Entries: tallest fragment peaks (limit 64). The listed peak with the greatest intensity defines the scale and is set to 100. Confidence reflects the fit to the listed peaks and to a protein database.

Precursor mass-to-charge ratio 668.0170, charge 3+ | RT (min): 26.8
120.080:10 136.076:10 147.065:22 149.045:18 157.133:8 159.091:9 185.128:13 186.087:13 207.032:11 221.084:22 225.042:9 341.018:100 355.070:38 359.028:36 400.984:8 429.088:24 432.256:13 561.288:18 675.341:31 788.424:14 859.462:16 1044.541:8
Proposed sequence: VNGEIFIGQGQALNEVASR - fairly high
Modifications: none; Formula: C86H140N26O29; Monoisotopic mass: 2001.0280 Da; Mass error: +0.6 ppm; Matched intensity: 20%; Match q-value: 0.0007; Precursor neutral mass: 2001.029 Da
Peak identities: 120.08 imm F, 432.26 y4+, 675.34 y6+, 788.42 y7+, 859.46 y8+, 1044.54 y10+

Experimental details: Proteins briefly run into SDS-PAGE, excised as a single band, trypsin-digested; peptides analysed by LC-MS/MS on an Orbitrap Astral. Experimental condition: material: biological traces on historical clothing; extract: SDS-PAGE single band, trypsin digest. The protein sample was treated with trypsin for digestion. These spectra were measured on Orbitrap Astral.